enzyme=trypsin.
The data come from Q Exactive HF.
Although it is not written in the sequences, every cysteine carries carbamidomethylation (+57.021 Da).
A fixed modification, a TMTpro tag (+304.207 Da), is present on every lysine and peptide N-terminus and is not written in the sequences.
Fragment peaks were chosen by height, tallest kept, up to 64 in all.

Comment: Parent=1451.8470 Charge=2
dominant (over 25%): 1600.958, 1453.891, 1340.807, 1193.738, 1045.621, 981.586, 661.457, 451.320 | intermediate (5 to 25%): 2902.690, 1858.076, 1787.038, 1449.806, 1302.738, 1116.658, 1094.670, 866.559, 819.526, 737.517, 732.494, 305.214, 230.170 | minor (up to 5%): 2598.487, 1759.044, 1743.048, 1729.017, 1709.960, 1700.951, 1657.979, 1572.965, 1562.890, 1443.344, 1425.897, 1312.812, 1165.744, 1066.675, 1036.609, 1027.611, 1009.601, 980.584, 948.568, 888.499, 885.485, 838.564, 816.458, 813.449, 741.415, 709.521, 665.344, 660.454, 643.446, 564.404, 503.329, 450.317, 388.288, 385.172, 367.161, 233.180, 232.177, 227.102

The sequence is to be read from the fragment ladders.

The precursor at m/z 1451.8470, charge 2+, has a neutral mass of 2901.679 Da.

Here is the y series, read from the C-terminus and starting from water plus a proton (19.018):
y1 451.320: +432.302 = K(+304.21)
y2 564.404: +113.084 = L/I
y3 661.457: +97.053 = P
y4 732.494: +71.037 = A
y5 819.526: +87.032 = S
y6 948.568: +129.042 = E
y7 1045.621: +97.053 = P
y8 1116.658: +71.037 = A
y9 1302.738: +186.080 = W
y10 1449.806: +147.068 = F
y11 1562.890: +113.084 = L/I
y12 1709.960: +147.070 = F
End of the y ladder to MH+: 1192.73 = a gap, not read here

From a start of one proton (1.007), the b ions read from the N-terminal end:
b1 737.517: +736.510 = K(+304.21) with the terminal +304.21
b2 866.559: +129.042 = E
b3 981.586: +115.027 = D
b4 1094.670: +113.084 = L/I
b5 1193.738: +99.068 = V
b6 1340.807: +147.069 = F
b7 1453.891: +113.084 = L/I
b8 1600.958: +147.067 = F
b9 1787.038: +186.080 = W
b10 1858.076: +71.038 = A

With a calculated mass of 2901.683 Da, KEDLVFIFWAPESAPLK is the matched peptide. Caveat: nothing in these steps tells L from I.

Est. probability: 0.99
Marked peaks:
227.102 → internal PE
305.214 → tag ion
385.172 → internal APES
451.320 → y1
564.404 → y2
643.446 → y3-H2O
661.457 → y3
709.521 → a1
732.494 → y4
737.517 → b1
819.526 → y5
838.564 → a2
866.559 → b2
948.568 → y6
981.586 → b3
1027.611 → y7-H2O
1045.621 → y7
1066.675 → a4
1094.670 → b4
1116.658 → y8
1165.744 → a5
1193.738 → b5
1302.738 → y9
1312.812 → a6
1340.807 → b6
1425.897 → a7
1443.344 → p-NH3 2+
1449.806 → y10
1453.891 → b7
1562.890 → y11
1572.965 → a8
1600.958 → b8
1709.960 → y12
1759.044 → a9
1787.038 → b9
1858.076 → b10
2902.690 → p